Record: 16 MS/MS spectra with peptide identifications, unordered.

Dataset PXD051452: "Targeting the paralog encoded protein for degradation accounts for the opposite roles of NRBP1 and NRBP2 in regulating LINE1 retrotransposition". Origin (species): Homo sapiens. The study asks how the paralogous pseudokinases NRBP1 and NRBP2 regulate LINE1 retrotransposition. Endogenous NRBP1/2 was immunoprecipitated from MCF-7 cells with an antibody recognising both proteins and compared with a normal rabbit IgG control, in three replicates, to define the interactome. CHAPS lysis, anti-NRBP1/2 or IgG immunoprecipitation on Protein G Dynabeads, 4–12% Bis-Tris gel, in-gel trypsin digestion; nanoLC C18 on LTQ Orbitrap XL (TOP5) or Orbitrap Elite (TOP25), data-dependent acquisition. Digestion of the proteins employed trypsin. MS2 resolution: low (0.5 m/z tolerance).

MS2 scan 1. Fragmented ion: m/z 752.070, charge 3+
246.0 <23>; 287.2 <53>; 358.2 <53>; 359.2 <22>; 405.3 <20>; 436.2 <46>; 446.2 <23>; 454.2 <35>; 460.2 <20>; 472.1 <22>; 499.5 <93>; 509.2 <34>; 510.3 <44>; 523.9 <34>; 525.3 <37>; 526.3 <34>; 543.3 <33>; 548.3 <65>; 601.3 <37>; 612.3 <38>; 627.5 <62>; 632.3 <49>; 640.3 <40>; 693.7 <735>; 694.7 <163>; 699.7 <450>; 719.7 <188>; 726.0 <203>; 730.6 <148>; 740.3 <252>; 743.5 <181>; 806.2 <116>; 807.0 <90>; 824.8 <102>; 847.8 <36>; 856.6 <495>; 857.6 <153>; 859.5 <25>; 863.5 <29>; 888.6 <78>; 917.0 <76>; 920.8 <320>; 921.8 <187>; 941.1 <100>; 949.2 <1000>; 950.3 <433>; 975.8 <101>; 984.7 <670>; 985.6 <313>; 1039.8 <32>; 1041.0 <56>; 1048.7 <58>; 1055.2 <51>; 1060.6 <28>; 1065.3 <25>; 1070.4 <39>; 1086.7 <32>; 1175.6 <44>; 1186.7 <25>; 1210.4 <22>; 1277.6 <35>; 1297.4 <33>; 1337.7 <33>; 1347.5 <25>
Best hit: ASQAGQTALM[Oxidation]LAVSHGRVDVVK
Match probability: 90%
Also possible: none in contention
Peak labels: [(287.2, "b3"), (460.2, "y4"), (525.3, "b6-18"), (543.3, "b6"), (548.3, "y10^2"), (640.3, "y12^2"), (699.7, "y20^3"), (806.2, "y15^2"), (856.6, "y16^2"), (920.8, "y17^2"), (949.2, "y18^2"), (984.7, "y19^2"), (1048.7, "y20^2")]

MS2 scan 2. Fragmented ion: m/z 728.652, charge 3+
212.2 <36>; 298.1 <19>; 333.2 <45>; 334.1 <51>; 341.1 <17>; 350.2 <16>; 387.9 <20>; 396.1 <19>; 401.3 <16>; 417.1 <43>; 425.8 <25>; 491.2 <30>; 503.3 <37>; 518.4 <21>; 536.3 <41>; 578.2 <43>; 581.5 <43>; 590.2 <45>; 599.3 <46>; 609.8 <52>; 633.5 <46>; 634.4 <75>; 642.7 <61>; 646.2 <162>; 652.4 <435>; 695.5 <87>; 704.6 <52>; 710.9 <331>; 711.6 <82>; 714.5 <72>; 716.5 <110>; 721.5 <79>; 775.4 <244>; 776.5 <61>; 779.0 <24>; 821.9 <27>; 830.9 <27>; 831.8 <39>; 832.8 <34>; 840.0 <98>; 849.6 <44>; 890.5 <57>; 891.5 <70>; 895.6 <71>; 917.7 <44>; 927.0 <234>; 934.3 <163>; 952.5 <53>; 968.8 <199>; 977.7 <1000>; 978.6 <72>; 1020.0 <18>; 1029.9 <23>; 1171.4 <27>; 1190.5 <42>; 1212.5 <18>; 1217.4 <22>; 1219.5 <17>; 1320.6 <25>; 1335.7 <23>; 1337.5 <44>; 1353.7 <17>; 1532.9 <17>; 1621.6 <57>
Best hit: TESSTEGKEQEEKSGEDGEK
Match probability: 90%
Also possible: none in contention
Peak labels: [(333.2, "y3"), (634.4, "y6"), (646.2, "y18-18^3"), (652.4, "y18^3"), (721.5, "y7"), (775.4, "y14^2"), (840.0, "y15^2"), (849.6, "y8"), (890.5, "y16^2"), (917.7, "b17-18^2"), (934.3, "y17^2"), (968.8, "y18-18^2"), (977.7, "y18^2"), (1335.7, "b12")]

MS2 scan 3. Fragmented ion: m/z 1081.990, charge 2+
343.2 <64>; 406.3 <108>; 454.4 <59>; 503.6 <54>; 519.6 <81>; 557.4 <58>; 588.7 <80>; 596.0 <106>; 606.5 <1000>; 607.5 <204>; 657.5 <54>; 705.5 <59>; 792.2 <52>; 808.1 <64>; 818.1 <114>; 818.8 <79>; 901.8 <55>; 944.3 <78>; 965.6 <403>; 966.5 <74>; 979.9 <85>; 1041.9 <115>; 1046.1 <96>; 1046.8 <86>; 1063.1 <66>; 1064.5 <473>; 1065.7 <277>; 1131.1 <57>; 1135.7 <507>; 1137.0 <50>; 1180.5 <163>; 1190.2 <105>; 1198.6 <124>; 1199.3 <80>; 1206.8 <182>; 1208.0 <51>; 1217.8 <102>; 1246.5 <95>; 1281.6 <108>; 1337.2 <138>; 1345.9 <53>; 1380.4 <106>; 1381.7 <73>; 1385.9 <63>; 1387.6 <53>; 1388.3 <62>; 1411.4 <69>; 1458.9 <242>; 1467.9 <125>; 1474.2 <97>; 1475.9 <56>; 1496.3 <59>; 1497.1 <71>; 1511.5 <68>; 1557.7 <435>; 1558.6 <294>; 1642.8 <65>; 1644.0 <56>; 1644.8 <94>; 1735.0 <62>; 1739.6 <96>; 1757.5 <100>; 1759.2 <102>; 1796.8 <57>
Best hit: FEFDEC[Carbamidomethyl]EAAVM[Oxidation]LVSLGSSR
Match probability: 99%
Also possible: none in contention
Peak labels: [(406.3, "y4 or b3-18"), (519.6, "y5"), (606.5, "y6"), (607.5, "y6+i"), (705.5, "y7"), (818.8, "y8"), (944.3, "y17^2"), (965.6, "y9"), (966.5, "y9+i"), (1064.5, "y10"), (1065.7, "y10+i"), (1135.7, "y11"), (1180.5, "b10-18"), (1198.6, "b10"), (1206.8, "y12"), (1208.0, "y12+i"), (1458.9, "b12"), (1557.7, "b13"), (1558.6, "b13+i"), (1644.8, "b14"), (1796.8, "b16-18")]

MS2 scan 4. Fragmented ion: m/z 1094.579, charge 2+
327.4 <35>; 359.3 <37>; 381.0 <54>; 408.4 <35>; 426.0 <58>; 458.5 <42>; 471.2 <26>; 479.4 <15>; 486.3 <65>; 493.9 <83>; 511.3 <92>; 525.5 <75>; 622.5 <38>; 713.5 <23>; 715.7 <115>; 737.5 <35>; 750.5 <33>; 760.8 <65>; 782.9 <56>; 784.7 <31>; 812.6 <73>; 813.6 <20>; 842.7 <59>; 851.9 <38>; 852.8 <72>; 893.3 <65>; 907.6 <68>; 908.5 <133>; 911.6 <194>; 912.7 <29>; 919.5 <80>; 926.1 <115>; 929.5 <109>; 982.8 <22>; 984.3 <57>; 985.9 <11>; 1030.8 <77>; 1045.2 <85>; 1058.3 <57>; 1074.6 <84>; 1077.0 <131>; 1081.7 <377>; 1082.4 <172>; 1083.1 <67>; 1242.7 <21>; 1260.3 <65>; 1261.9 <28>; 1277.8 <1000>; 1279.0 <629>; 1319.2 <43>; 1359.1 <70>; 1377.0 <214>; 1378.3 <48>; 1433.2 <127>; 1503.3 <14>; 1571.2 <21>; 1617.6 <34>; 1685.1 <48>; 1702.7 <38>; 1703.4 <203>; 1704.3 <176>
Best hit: VPAAFPTKVPVPGPGSGGNGPER
Match probability: 90%
Also possible: none in contention
Peak labels: [(486.3, "b5"), (784.7, "a8"), (911.6, "b9"), (912.7, "b9+i"), (1045.2, "y22^2"), (1081.7, "y12"), (1261.9, "b13"), (1277.8, "y14"), (1279.0, "y14+i"), (1359.1, "b14"), (1377.0, "y15"), (1685.1, "y18-18")]

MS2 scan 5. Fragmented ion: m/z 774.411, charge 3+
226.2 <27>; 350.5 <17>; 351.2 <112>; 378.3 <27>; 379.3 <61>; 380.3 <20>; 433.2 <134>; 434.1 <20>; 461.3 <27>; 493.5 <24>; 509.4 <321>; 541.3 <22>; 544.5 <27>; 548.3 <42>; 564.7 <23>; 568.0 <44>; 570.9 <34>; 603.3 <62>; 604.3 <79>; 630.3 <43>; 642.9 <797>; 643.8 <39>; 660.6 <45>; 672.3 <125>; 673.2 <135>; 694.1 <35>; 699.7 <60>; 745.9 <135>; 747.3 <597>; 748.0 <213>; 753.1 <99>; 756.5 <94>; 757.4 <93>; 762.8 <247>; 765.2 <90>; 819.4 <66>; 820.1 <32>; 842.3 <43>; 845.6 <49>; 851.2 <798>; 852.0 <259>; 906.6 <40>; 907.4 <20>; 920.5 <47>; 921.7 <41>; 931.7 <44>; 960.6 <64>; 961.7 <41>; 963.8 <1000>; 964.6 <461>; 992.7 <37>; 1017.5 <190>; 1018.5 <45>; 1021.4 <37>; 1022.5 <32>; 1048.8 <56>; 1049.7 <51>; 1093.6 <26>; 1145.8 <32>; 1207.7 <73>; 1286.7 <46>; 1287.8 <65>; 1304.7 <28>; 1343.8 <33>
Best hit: QPGLPQPLM[Oxidation]PTQPPAHALQQR
Match probability: 99%
Also possible: none in contention
Peak labels: [(226.2, "b2"), (378.3, "b4-18"), (379.3, "b4-17"), (380.3, "b4-17+i"), (509.4, "y9^2"), (603.3, "b6-18"), (642.9, "y17^3"), (672.3, "y12^2"), (745.9, "y13^2"), (851.2, "y15^2"), (920.5, "y8"), (960.6, "b9-18"), (961.7, "b9-18+i"), (963.8, "y17^2"), (1017.5, "y9"), (1018.5, "y9+i"), (1048.8, "y19^2"), (1145.8, "y10"), (1286.7, "b12-18"), (1304.7, "b12"), (1343.8, "y12")]

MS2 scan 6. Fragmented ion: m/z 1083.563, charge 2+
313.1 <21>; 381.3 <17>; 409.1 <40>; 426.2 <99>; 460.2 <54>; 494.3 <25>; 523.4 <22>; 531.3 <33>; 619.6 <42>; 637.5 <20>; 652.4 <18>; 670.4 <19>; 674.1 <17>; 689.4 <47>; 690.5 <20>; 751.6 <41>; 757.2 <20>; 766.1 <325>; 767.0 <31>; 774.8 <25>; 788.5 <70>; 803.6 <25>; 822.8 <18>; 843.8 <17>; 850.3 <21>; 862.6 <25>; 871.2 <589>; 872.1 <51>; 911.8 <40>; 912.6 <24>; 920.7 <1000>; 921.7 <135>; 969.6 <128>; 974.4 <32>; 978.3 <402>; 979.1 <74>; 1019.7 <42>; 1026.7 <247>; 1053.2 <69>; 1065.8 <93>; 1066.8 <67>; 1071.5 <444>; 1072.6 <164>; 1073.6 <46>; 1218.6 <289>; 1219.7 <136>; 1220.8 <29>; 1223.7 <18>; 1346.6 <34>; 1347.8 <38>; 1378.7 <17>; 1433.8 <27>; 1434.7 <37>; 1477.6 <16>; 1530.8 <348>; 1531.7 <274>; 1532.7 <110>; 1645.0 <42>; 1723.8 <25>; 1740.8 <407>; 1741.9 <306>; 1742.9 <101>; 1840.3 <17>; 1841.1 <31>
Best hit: NPDVPLPSKFPGEVGTAGEVR
Match probability: 99%
Also possible: none in contention
Peak labels: [(409.1, "b4-17"), (426.2, "b4"), (460.2, "y4"), (523.4, "b5"), (531.3, "y5"), (689.4, "y7"), (690.5, "y7+i"), (766.1, "y15^2"), (788.5, "y8"), (871.2, "y17^2"), (920.7, "y18^2"), (974.4, "y10"), (978.3, "y19^2"), (1026.7, "y20^2"), (1071.5, "y11"), (1072.6, "y11+i"), (1218.6, "y12"), (1219.7, "y12+i"), (1346.6, "y13"), (1378.7, "b13"), (1433.8, "y14"), (1530.8, "y15"), (1531.7, "y15+i"), (1740.8, "y17"), (1741.9, "y17+i")]

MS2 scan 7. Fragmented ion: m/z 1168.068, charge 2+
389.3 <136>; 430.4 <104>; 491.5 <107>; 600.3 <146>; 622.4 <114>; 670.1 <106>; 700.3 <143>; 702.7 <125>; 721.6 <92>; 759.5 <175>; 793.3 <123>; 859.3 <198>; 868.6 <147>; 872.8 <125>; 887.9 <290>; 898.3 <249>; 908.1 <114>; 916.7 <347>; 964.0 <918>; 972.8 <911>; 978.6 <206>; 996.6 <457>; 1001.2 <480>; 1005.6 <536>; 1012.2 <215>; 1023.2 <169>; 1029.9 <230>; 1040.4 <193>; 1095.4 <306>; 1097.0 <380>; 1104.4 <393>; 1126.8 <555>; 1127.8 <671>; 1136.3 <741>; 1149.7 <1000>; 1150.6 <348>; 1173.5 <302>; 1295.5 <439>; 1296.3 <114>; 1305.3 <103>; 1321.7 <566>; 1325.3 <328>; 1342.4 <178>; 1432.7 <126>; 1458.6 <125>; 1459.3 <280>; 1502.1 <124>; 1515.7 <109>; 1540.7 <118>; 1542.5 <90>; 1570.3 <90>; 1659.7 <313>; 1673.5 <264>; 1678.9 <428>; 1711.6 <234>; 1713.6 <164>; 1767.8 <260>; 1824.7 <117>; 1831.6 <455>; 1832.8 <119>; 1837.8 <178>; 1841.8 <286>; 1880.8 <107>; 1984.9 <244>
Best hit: IYNLGTGTGYSVLQM[Oxidation]VQAM[Oxidation]EK
Match probability: 99%
Also possible: none in contention
Peak labels: [(622.4, "y5"), (859.3, "b9-18"), (887.9, "y16^2"), (916.7, "y17^2"), (972.8, "y18^2"), (996.6, "y8"), (1029.9, "y19^2"), (1040.4, "b10"), (1295.5, "y11"), (1296.3, "y11+i"), (1458.6, "y12"), (1515.7, "y13"), (1673.5, "y15"), (1713.6, "b16"), (1824.7, "b17-17"), (1831.6, "y17"), (1841.8, "b17")]

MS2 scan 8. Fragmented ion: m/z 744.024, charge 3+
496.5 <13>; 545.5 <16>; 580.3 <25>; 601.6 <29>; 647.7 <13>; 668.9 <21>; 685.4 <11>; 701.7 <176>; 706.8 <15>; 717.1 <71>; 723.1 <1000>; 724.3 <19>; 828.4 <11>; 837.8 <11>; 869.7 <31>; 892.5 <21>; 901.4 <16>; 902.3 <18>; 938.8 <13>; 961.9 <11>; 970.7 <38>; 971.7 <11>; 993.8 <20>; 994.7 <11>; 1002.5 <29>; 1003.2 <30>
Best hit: ILSDM[Oxidation]RSQYEVM[Oxidation]AEQNRK
Match probability: 90%
Also possible: none in contention
Peak labels: [(601.6, "y14^3"), (668.9, "y16^3"), (892.5, "y7"), (1002.5, "y16^2")]

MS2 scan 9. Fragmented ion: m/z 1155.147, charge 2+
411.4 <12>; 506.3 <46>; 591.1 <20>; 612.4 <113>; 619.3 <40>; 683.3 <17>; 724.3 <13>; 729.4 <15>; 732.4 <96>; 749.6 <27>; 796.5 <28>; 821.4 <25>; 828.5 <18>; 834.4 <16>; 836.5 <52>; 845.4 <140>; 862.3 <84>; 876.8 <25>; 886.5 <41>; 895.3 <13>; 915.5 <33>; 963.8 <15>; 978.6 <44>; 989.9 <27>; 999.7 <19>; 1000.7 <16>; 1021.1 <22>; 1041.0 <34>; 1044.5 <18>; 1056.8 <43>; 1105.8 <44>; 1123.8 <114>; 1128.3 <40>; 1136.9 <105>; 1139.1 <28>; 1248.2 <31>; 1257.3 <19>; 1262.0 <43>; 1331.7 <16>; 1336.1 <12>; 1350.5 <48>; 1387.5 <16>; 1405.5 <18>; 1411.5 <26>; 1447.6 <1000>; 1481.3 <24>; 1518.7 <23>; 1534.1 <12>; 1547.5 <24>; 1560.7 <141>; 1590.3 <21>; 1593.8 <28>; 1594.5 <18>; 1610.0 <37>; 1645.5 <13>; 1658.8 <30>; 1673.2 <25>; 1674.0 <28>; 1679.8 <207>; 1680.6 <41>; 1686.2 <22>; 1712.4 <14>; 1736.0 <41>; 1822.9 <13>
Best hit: QPSPLLLLPPPAGLTSDPGPSVR
Match probability: 90%
Also possible: none in contention
Peak labels: [(506.3, "b5-17"), (612.4, "y6"), (619.3, "b6-17"), (732.4, "b7-17"), (796.5, "y8-18"), (845.4, "b8-17"), (862.3, "b8"), (915.5, "y9"), (1350.5, "y14"), (1447.6, "y15"), (1560.7, "y16"), (1674.0, "y17"), (1679.8, "b17-18"), (1680.6, "b17-18+i")]

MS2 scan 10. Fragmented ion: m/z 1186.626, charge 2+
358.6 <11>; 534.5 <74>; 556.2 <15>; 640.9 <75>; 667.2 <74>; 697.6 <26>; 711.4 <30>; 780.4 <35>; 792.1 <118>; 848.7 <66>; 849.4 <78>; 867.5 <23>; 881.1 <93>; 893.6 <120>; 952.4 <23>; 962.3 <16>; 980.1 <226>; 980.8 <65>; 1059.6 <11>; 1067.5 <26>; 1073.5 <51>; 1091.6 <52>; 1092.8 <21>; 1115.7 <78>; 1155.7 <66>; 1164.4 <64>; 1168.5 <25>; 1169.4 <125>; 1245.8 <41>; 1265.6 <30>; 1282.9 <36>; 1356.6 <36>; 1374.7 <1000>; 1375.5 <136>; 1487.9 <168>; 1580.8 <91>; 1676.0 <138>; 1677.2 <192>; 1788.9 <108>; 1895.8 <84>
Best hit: DLEILISTLPSVSLVEETEER
Match probability: 90%
Also possible: none in contention
Peak labels: [(534.5, "y4"), (697.6, "b6"), (792.1, "y6"), (867.5, "b8-18"), (980.8, "b9-18"), (1073.5, "y9-18"), (1091.6, "y9"), (1092.8, "y9+i"), (1356.6, "y12-18"), (1374.7, "y12"), (1487.9, "y13"), (1580.8, "b15"), (1676.0, "y15"), (1788.9, "y16")]

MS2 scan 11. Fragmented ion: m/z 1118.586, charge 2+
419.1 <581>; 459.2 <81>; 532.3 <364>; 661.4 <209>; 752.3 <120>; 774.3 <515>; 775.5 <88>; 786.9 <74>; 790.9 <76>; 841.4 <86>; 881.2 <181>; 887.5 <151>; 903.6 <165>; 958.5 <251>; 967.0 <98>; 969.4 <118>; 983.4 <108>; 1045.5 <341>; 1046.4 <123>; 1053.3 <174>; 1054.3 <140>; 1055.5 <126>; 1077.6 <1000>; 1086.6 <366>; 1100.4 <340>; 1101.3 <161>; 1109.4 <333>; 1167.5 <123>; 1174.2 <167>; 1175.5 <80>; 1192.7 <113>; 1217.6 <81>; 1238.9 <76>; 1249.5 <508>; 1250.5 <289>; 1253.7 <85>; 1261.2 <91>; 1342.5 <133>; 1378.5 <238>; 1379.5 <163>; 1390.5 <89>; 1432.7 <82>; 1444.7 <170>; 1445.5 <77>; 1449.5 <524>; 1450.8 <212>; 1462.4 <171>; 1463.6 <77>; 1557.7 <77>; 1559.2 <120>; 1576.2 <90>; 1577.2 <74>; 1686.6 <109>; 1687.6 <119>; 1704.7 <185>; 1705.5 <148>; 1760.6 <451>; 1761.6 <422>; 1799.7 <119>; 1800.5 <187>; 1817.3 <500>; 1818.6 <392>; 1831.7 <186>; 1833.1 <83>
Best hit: QFEAPTLAEGFSAILEIPFR
Match probability: 99%
Also possible: none in contention
Peak labels: [(419.1, "y3"), (532.3, "y4"), (661.4, "y5"), (774.3, "y6"), (775.5, "y6+i"), (841.4, "b8-17"), (881.2, "y16^2"), (887.5, "y7"), (958.5, "y8"), (969.4, "b9-18"), (1045.5, "y9"), (1046.4, "y9+i"), (1109.4, "precursor-18^2"), (1175.5, "y10-17"), (1192.7, "y10"), (1249.5, "y11"), (1250.5, "y11+i"), (1378.5, "y12"), (1379.5, "y12+i"), (1449.5, "y13"), (1462.4, "b14"), (1557.7, "b15-18"), (1686.6, "b16-18"), (1704.7, "b16"), (1705.5, "b16+i"), (1760.6, "y16"), (1761.6, "y16+i"), (1799.7, "b17-18"), (1831.7, "y17")]

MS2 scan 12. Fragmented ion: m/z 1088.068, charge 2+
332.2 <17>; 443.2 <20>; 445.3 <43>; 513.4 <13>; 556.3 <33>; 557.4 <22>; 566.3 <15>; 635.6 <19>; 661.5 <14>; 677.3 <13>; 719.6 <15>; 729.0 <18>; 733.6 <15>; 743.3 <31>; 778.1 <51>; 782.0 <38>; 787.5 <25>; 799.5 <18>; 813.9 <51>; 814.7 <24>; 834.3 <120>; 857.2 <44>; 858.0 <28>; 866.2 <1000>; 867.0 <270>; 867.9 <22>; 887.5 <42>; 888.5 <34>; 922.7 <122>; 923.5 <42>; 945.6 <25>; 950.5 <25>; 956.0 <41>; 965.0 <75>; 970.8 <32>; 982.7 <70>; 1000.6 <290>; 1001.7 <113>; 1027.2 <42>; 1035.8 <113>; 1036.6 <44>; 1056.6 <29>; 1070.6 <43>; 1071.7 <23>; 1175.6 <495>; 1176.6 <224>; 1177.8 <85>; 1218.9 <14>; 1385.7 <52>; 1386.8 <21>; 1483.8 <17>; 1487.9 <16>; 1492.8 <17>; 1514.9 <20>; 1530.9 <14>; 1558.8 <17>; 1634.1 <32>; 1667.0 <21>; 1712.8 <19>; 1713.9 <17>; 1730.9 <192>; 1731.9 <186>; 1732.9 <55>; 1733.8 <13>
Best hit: ALFLPPM[Oxidation]TLPPHGPAAGGSVAAS
Match probability: 90%
Also possible: none in contention
Peak labels: [(445.3, "b4"), (787.5, "y10"), (866.2, "y19^2"), (887.5, "b8"), (922.7, "y20^2"), (982.7, "b9-18"), (1000.6, "b9"), (1001.7, "b9+i"), (1035.8, "b22^2"), (1175.6, "y14"), (1176.6, "y14+i"), (1667.0, "b17-18"), (1712.8, "y19-18"), (1730.9, "y19"), (1731.9, "y19+i")]

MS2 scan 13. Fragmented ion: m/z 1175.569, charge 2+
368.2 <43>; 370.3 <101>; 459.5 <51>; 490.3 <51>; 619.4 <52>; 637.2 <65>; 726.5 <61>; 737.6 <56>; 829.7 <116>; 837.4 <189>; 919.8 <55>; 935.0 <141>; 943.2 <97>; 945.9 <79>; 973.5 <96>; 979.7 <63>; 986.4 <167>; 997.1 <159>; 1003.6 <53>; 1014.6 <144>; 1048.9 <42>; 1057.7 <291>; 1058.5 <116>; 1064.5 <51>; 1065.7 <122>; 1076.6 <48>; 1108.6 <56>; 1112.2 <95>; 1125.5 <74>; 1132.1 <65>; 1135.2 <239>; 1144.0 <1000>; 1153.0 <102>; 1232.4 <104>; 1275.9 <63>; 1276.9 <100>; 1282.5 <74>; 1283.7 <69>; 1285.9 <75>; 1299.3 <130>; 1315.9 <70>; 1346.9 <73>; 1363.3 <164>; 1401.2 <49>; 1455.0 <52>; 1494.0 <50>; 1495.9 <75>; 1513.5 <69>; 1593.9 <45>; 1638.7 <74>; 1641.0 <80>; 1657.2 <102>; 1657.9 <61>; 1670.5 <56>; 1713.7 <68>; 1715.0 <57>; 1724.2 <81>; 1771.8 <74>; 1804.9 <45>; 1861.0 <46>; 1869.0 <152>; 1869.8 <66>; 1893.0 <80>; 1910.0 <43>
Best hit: LPIGTPDYM[Oxidation]APEVLTVM[Oxidation]NGDGK
Match probability: 90%
Also possible: none in contention
Peak labels: [(490.3, "y5"), (619.4, "y6-18"), (637.2, "y6"), (837.4, "y8"), (935.0, "y17^2"), (1057.7, "b10-18"), (1058.5, "b10-18+i"), (1275.9, "y12"), (1346.9, "y13"), (1494.0, "y14"), (1495.9, "b14-18"), (1657.2, "y15"), (1771.8, "y16"), (1861.0, "b17"), (1869.0, "y17")]

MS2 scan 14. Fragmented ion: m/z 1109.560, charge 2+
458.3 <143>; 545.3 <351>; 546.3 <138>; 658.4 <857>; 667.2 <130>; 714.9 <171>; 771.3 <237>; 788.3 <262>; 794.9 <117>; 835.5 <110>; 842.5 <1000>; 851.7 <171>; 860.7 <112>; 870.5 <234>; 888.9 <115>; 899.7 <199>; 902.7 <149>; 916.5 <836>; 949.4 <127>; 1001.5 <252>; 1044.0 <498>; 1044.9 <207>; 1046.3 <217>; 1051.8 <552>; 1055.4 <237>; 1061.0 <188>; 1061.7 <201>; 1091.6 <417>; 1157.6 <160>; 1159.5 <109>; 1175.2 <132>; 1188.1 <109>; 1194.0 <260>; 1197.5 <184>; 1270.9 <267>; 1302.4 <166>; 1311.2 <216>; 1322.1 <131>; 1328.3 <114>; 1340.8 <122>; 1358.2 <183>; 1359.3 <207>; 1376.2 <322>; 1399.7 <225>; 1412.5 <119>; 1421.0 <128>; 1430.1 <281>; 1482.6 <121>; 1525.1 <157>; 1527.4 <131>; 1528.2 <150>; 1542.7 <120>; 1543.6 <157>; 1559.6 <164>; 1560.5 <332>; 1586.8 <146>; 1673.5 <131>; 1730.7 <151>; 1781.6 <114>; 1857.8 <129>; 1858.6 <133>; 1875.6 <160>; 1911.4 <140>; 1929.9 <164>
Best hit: SEVLSESSELLQQELEELR
Match probability: 99%
Also possible: none in contention
Peak labels: [(788.3, "y6"), (916.5, "y7"), (1001.5, "y17^2"), (1061.7, "b10"), (1157.6, "y9"), (1270.9, "y10"), (1399.7, "y11"), (1542.7, "b14-17"), (1559.6, "b14")]

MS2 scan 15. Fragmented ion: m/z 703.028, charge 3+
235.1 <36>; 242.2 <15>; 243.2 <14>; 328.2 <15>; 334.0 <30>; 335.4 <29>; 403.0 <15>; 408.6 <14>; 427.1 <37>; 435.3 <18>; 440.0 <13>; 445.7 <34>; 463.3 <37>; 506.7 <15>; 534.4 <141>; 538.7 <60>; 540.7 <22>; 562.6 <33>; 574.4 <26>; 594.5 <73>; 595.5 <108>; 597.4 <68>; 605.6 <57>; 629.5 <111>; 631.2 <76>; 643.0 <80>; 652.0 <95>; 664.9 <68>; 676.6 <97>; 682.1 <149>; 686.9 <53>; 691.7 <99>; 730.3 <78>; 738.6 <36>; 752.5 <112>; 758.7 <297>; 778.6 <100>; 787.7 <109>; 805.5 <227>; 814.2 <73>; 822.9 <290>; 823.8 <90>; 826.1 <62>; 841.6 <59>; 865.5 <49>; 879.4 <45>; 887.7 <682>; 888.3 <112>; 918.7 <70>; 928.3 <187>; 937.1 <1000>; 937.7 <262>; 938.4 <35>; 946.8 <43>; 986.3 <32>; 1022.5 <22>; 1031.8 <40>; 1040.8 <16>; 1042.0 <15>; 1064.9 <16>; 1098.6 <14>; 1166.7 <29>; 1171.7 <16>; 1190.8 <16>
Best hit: SM[Oxidation]VEEGTGLRLLEAAAQSTK
Match probability: 99%
Also possible: none in contention
Peak labels: [(235.1, "b2"), (335.4, "y3"), (534.4, "y5"), (574.4, "b5-18"), (594.5, "y11^2"), (595.5, "b11^2"), (605.6, "y6"), (652.0, "b12^2"), (676.6, "y7"), (730.3, "y14^2"), (758.7, "y15^2"), (778.6, "b15-18^2"), (787.7, "b15^2"), (805.5, "y8"), (822.9, "b16^2 or y16^2"), (887.7, "y17^2"), (918.7, "y9"), (928.3, "y18-18^2"), (937.1, "y18^2"), (1031.8, "y10")]

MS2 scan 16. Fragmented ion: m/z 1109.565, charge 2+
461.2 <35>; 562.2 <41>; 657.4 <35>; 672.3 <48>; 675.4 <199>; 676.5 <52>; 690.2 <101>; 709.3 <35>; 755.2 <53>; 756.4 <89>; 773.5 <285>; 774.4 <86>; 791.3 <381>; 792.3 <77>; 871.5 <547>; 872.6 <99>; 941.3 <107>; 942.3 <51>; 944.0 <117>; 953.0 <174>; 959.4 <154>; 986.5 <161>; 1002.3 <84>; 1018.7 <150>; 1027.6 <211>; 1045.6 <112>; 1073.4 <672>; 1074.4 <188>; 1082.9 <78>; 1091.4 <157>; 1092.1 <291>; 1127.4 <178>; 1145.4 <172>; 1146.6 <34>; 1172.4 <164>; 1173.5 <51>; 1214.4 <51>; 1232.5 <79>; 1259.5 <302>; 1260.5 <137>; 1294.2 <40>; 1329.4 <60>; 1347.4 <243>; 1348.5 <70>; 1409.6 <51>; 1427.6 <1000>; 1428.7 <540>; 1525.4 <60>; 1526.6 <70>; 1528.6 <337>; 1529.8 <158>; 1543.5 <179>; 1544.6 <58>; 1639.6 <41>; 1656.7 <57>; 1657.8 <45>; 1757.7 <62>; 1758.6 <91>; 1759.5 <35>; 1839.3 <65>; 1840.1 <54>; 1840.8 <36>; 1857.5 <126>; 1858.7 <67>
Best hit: SMPVFLDPADIATLEGISWR
Match probability: 90%
Also possible: none in contention
Peak labels: [(562.2, "b5"), (675.4, "b6"), (676.5, "b6+i"), (941.3, "b9-17"), (942.3, "b9-17+i"), (1073.4, "b10"), (1074.4, "b10+i"), (1127.4, "y10-18"), (1145.4, "y10"), (1526.6, "y14-17"), (1543.5, "y14"), (1544.6, "y14+i"), (1656.7, "y15"), (1840.8, "b18-17")]